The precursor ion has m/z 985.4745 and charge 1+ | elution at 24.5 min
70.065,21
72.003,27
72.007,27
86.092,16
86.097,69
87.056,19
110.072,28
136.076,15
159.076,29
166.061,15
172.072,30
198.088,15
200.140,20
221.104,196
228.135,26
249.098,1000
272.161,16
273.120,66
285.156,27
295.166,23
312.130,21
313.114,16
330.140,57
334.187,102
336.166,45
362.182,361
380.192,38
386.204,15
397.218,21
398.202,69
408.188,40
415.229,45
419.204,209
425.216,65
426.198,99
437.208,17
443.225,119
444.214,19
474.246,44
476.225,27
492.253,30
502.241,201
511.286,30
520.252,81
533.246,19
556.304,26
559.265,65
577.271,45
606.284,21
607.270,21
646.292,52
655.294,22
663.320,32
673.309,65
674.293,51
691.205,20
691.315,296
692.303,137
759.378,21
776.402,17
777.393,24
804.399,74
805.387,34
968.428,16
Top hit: (pyro)-QHIGTGNLY
Posterior probability: 99%
Modifications: cyclisation to pyroglutamate on the N-terminus
Chemical formula: C44H64N12O14
Precursor error: +0.7 ppm
Cleavages seen: 7 of 8
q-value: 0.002
Source protein: Forkhead box protein J3 (FOXJ3, Q9UPW0)
Neutral mass: 984.467 Da
Assigned peaks:
86.097  immonium L/I
87.056  immonium N
110.072  immonium H
136.076  immonium Y
159.076  int. GT
172.072  int. GN
200.140  int. NL-CO
221.104  a2
228.135  int. NL
249.098  b2
272.161  int. IGT
273.120  int. TGN
285.156  int. GNL
295.166  y2
330.140  int. GTGN
334.187  a3
362.182  b3
386.204  int. TGNL
419.204  b4
492.253  a5
502.241  b5-H2O
520.252  b5
559.265  b6-H2O
577.271  b6
606.284  y6-H2O
607.270  y6-NH3
663.320  a7
673.309  b7-H2O
674.293  b7-NH3
691.315  b7
776.402  a8
804.399  b8

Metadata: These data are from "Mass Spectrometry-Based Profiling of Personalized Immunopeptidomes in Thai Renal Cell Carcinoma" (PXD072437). The biological source of the sample is Homo sapiens. Immunopeptidomes of renal cell carcinoma tumours from 13 patients were profiled to find tumour-specific HLA class I ligands and neoantigens. Patient exome sequencing gave personalised protein databases. Peptides were identified by database search and de novo sequencing, and each tumour's peptides were fractionated and run as a fraction series. Conditions of this sample: material: kidney tumour tissue; clinical group: renal cell carcinoma; extract: HLA class I immunopeptides (W6/32 immunoprecipitation); fraction: 1. The samples were not digested with a protease. MS instrument: Q Exactive HF.